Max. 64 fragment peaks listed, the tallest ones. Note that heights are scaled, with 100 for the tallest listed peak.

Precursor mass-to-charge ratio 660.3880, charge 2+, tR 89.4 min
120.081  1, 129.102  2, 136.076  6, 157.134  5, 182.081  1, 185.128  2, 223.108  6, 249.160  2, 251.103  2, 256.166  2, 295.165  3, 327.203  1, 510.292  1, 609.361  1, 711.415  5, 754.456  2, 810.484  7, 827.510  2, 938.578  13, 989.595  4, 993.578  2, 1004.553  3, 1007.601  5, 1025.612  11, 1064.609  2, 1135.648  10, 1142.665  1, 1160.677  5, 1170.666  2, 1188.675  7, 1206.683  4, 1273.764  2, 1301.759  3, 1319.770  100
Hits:
  ALAALRDVKSYL: 0.99
Precursor error: +0.4 ppm
Cleavages seen: 8 of 11
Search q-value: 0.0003
Measured neutral mass: 1318.761 Da
Fragment annotation: 295.165 [y2] | 510.292 [y4] | 609.361 [y5] | 993.578 [y8] | 1064.609 [y9] | 1135.648 [y10] | 185.128 [b2] | 256.166 [b3] | 327.203 [b4] | 711.415 [b7] | 810.484 [b8] | 938.578 [b9] | 1025.612 [b10] | 1188.675 [b11] | 1007.601 [b10-H2O] | 1170.666 [b11-H2O] | 157.134 [a2] | 1160.677 [a11] | 1319.770 [parent] | 136.076 [imm(Y)]

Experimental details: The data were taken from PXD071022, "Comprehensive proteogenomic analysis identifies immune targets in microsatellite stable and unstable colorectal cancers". Sample origin: Homo sapiens. Conditions of this sample: material: primary tumor tissue (colon); clinical group: colorectal adenocarcinoma; extract: HLA class I peptides (W6/32 immunoprecipitation). Protease treatment was omitted before the peptides were measured. The instrument was Orbitrap Ascend.